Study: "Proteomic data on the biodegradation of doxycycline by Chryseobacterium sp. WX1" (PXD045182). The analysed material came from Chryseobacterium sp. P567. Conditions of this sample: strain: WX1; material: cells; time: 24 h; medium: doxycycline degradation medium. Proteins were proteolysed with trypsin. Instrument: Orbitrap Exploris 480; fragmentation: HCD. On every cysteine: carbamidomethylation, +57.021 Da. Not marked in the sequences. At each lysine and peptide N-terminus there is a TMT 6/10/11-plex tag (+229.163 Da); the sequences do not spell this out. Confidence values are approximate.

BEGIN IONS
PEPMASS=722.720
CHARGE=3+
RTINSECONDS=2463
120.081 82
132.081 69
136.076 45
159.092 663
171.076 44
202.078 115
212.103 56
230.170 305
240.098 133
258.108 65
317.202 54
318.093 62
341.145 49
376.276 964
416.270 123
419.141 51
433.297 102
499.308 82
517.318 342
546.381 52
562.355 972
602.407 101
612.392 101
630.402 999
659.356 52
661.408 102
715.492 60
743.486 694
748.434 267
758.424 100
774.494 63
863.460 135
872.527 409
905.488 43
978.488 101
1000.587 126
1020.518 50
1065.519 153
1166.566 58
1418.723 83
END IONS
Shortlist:
1. SVTLIEQTSDDWWK | 0.99
Modifications: only the fixed ones
Molecular formula: C93[13C]8H154N20[15N]2O30
Theoretical neutral mass: 2165.1410 Da
Neutral mass: 2165.138 Da
Termini: one end was not made by the enzyme
Peaks accounted for:
159.092,imm W
230.170,tag ion
240.098,int EQ-H2O
258.108,int EQ
317.202,b1+
318.093,int SDD
376.276,y1+
416.270,b2+
419.141,int TSDD
499.308,b3-H2O+
517.318,b3+
562.355,y2+
602.407,a4+
612.392,b4-H2O+
630.402,b4+
715.492,a5+
743.486,b5+
748.434,y3+
863.460,y4+
872.527,b6+
978.488,y5+
1000.587,b7+
1065.519,y6+
1166.566,y7+
1418.723,b11+